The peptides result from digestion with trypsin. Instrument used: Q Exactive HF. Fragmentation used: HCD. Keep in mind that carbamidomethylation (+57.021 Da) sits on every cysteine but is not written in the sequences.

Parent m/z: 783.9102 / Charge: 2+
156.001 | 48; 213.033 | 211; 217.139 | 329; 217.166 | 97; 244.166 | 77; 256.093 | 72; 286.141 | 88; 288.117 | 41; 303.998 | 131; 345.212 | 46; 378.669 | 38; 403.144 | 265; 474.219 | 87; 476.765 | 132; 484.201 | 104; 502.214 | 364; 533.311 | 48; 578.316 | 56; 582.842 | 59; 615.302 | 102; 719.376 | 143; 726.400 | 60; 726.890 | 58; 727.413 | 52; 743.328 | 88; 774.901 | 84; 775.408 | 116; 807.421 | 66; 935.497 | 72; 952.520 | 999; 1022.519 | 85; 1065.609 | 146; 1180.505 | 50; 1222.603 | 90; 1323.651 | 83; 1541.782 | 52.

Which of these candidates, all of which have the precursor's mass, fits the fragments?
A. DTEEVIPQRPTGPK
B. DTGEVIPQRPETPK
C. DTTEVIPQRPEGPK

B; DTGEVIPQRPETPK. Matched fragment ions of the b and y series: 3 for A, 14 for B and 3 for C.

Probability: 99%
Fragment ions:
y2+: 244.166
y3+: 345.212
y6+: 727.413
y8+: 952.520
y8++: 476.765
y9+: 1065.609
y9++: 533.311
y10++: 582.842
y13++: 726.400
b4+: 403.144
b5+: 502.214
b6+: 615.302
b11+: 1222.603
b12+: 1323.651
y8-NH3+: 935.497
b3-H2O+: 256.093
b5-H2O+: 484.201
a5+: 474.219
p-H2O++: 774.901
p-NH3++: 775.408
internal-GEV: 286.141